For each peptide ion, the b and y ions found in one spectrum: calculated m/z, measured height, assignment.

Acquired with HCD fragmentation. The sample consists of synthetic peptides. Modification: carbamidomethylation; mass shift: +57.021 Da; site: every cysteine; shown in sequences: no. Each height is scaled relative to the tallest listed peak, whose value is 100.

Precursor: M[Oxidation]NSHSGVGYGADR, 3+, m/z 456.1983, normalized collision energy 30
mz 881.411 | i 7.0 | ann y9 / mz 794.379 | i 6.0 | ann y8 / mz 786.320 | i 17.0 | ann b8
mz 737.358 | i 3.0 | ann y7 / mz 729.298 | i 7.0 | ann b7 / mz 638.289 | i 59.0 | ann y6
mz 630.230 | i 11.0 | ann b6 / mz 610.276 | i 3.0 | ann y12++ / mz 581.268 | i 22.0 | ann y5
mz 573.209 | i 1.0 | ann b5 / mz 553.255 | i 1.0 | ann y11++ / mz 509.739 | i 4.0 | ann y10++
mz 486.177 | i 3.0 | ann b4 / mz 418.204 | i 100.0 | ann y4 / mz 361.183 | i 8.0 | ann y3
mz 315.619 | i 6.0 | ann b6++ / mz 291.138 | i 9.0 | ann y5++ / mz 290.146 | i 5.0 | ann y2
mz 262.086 | i 2.0 | ann b2 / mz 175.119 | i 18.0 | ann y1

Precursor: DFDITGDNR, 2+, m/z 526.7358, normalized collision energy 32
mz 790.369 | i 67.0 | ann y7 / mz 675.342 | i 36.0 | ann y6 / mz 592.261 | i 2.0 | ann b5
mz 562.258 | i 100.0 | ann y5 / mz 491.214 | i 2.0 | ann b4 / mz 461.210 | i 32.0 | ann y4
mz 404.189 | i 4.0 | ann y3 / mz 378.130 | i 67.0 | ann b3 / mz 289.162 | i 49.0 | ann y2
mz 263.103 | i 41.0 | ann b2 / mz 175.119 | i 5.0 | ann y1

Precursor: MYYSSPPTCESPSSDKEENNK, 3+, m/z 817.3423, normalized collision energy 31
mz 1818.781 | i 1.0 | ann y16 / mz 1721.728 | i 5.0 | ann y15 / mz 1624.676 | i 2.0 | ann y14
mz 1523.628 | i 3.0 | ann y13 / mz 1363.597 | i 3.0 | ann y12 / mz 1234.555 | i 10.0 | ann y11
mz 1147.523 | i 16.0 | ann y10 / mz 1078.458 | i 3.0 | ann y19++ / mz 1050.470 | i 2.0 | ann y9
mz 996.926 | i 5.0 | ann y18++ / mz 963.438 | i 3.0 | ann y8 / mz 953.410 | i 8.0 | ann y17++
mz 909.894 | i 100.0 | ann y16++ / mz 876.406 | i 3.0 | ann y7 / mz 861.368 | i 17.0 | ann y15++
mz 812.841 | i 3.0 | ann y14++ / mz 762.318 | i 3.0 | ann y13++ / mz 761.379 | i 8.0 | ann y6
mz 633.284 | i 6.0 | ann y5 / mz 617.781 | i 2.0 | ann y11++ / mz 574.265 | i 3.0 | ann y10++
mz 545.206 | i 2.0 | ann b4 / mz 504.241 | i 7.0 | ann y4 / mz 458.174 | i 9.0 | ann b3
mz 375.199 | i 6.0 | ann y3 / mz 295.111 | i 33.0 | ann b2 / mz 261.156 | i 5.0 | ann y2
mz 147.113 | i 2.0 | ann y1

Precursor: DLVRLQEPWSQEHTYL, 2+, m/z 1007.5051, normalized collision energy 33
mz 1481.738 | i 28.0 | ann b12 / mz 1352.696 | i 15.0 | ann b11 / mz 1224.637 | i 13.0 | ann b10
mz 1160.537 | i 10.0 | ann y9 / mz 1137.605 | i 20.0 | ann b9 / mz 951.526 | i 14.0 | ann b8
mz 949.992 | i 8.0 | ann y15++ / mz 941.958 | i 14.0 | ann b15++ / mz 877.405 | i 8.0 | ann y7
mz 860.426 | i 45.0 | ann b14++ / mz 854.473 | i 100.0 | ann b7 / mz 843.915 | i 4.0 | ann y13++
mz 809.902 | i 64.0 | ann b13++ / mz 741.373 | i 12.0 | ann b12++ / mz 725.430 | i 28.0 | ann b6
mz 662.314 | i 5.0 | ann y5 / mz 612.822 | i 4.0 | ann b10++ / mz 597.372 | i 8.0 | ann b5
mz 533.272 | i 27.0 | ann y4 / mz 484.288 | i 18.0 | ann b4 / mz 476.267 | i 7.0 | ann b8++
mz 328.187 | i 5.0 | ann b3 / mz 295.165 | i 4.0 | ann y2 / mz 229.118 | i 21.0 | ann b2
mz 132.102 | i 3.0 | ann y1

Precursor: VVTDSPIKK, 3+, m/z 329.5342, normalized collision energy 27
mz 788.451 | i 68.0 | ann y7 / mz 687.404 | i 95.0 | ann y6 / mz 572.377 | i 100.0 | ann y5
mz 485.345 | i 62.0 | ann y4 / mz 444.263 | i 23.0 | ann y8++ / mz 394.729 | i 68.0 | ann y7++
mz 388.292 | i 8.0 | ann y3 / mz 344.205 | i 11.0 | ann y6++ / mz 286.692 | i 27.0 | ann y5++
mz 275.208 | i 37.0 | ann y2 / mz 243.176 | i 11.0 | ann y4++ / mz 199.144 | i 35.0 | ann b2
mz 147.113 | i 26.0 | ann y1